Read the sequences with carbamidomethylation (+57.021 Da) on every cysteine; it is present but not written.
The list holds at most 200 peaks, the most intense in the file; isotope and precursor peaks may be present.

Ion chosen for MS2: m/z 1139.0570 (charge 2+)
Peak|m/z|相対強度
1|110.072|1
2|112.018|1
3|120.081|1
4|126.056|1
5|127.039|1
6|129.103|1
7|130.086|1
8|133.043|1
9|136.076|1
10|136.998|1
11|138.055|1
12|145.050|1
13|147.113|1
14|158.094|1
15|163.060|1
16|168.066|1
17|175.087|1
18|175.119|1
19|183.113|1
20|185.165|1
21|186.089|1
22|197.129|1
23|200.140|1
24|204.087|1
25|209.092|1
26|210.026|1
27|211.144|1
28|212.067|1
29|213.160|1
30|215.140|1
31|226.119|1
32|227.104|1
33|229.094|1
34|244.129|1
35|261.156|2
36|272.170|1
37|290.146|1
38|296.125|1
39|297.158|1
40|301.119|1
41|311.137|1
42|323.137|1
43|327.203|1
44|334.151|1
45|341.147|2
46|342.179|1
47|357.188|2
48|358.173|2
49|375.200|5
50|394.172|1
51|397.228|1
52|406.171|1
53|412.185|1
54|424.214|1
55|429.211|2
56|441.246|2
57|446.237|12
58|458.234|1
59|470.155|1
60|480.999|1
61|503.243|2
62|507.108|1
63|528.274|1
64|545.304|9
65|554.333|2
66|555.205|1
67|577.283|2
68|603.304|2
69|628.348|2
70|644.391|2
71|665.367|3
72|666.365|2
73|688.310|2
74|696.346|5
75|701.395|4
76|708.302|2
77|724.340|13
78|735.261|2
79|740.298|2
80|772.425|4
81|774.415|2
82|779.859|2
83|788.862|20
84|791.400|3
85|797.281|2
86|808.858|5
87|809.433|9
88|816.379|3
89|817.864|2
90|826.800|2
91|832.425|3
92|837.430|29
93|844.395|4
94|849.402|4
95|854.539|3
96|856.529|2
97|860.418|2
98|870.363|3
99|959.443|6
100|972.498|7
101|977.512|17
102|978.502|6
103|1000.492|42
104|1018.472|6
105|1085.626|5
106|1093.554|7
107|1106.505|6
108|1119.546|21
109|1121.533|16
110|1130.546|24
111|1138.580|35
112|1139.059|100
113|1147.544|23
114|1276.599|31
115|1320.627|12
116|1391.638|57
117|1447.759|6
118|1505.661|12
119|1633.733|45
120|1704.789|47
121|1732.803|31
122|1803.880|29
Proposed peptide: RAEGYFIYFEDNAGVVANNK
Estimated confidence: high
Modifications: none
Calculated mass: 2276.0862 Da
Mass error: +5.8 ppm
Matched intensity: 62%
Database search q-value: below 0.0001
Protein: 60S ribosomal protein L23, putative (BN1205_096100, B9PK53)
Interpreted peaks:
147.113 → y1
261.156 → y2
375.200 → y3
446.237 → y4
545.304 → y5
701.395 → y7
772.425 → y8
1130.546 → y11
357.188 → b3
577.283 → b5
724.340 → b6
837.430 → b7
1000.492 → b8
1147.544 → b9
1276.599 → b10
1391.638 → b11
1505.661 → b12
788.862 → b13++
1633.733 → b14
1732.803 → b15
129.103 → y1-H2O
130.086 → y1-NH3
244.129 → y2-NH3
358.173 → y3-NH3
429.211 → y4-NH3
528.274 → y5-NH3
779.859 → b13-H2O++
808.858 → b14-NH3++
696.346 → a6
809.433 → a7
972.498 → a8
1139.059 → precursor++
158.094 → int. NA-CO
186.089 → int. NA
229.094 → int. NN
311.137 → int. YF
327.203 → int. AGVV
342.179 → int. NAGV
120.081 → immonium F
136.076 → immonium Y

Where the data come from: The study covers Homo sapiens and Toxoplasma gondii RH. Experimental condition: strain: RH AP2XII-1 mAID / AP2XI-2 mAID; material: infected human foreskin fibroblast cells; genotype: AP2XII-1 and AP2XI-2 conditional double knockdown (auxin-inducible degron); treatment: indole-3-acetic acid (AP2 depletion); time: 48 h; medium: DMEM with 10% fetal bovine serum. Protein digestion was performed with trypsin. Measured on Q Exactive HF.